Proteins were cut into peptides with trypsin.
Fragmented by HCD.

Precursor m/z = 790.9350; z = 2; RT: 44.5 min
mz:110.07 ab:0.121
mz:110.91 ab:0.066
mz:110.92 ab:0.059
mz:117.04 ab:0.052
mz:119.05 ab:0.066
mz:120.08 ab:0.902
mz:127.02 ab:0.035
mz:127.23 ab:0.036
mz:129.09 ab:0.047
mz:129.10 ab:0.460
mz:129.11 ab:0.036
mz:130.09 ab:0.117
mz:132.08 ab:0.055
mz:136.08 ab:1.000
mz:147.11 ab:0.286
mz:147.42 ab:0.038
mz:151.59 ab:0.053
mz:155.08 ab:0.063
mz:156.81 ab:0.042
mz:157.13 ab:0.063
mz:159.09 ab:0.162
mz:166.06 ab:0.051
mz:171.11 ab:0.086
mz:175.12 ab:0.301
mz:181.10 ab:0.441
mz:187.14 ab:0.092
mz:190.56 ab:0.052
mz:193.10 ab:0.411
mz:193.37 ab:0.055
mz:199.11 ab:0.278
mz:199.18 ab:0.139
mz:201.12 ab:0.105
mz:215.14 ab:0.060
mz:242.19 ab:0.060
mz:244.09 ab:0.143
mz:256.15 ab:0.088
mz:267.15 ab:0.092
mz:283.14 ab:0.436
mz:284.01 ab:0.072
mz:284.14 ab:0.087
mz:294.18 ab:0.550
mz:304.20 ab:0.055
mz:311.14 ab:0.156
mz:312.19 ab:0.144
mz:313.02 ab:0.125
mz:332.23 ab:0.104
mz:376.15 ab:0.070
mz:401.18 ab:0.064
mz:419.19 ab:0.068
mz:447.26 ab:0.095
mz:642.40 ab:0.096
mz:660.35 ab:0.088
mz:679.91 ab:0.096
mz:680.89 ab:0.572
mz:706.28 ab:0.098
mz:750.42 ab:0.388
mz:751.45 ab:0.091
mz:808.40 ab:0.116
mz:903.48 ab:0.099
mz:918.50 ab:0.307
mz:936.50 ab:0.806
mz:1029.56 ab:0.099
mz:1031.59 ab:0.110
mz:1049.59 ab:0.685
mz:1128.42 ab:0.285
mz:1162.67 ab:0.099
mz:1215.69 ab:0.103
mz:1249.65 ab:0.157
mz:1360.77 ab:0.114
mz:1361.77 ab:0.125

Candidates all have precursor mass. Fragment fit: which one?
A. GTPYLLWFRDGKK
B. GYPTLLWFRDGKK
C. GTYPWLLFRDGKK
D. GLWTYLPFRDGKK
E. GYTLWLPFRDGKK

Pick B, GYPTLLWFRDGKK.

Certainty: 0.99
Fragment matches: 147.11 -> y(1) +K | 332.23 -> y(3) +GK | 447.26 -> y(4) +D | 750.42 -> y(6) +FR | 936.50 -> y(7) +W | 1049.59 -> y(8) +L | 1162.67 -> y(9) +L | 1360.77 -> y(11) +PT | 680.89 -> y(11)++ | 419.19 -> b(4) | 1249.65 -> b(10) | 129.10 -> y(1)-H2O | 130.09 -> y(1)-NH3 | 918.50 -> y(7)-H2O | 1031.59 -> y(8)-H2O | 401.18 -> b(4)-H2O | 193.10 -> a(2) | 171.11 -> PT-CO internal | 181.10 -> PT-H2O internal | 187.14 -> TL-CO internal | 199.11 -> PT internal | 215.14 -> TL internal | 294.18 -> PTL-H2O internal | 312.19 -> PTL internal | 120.08 -> F immonium | 136.08 -> Y immonium | 159.09 -> W immonium | 1361.77 -> y(11) isotope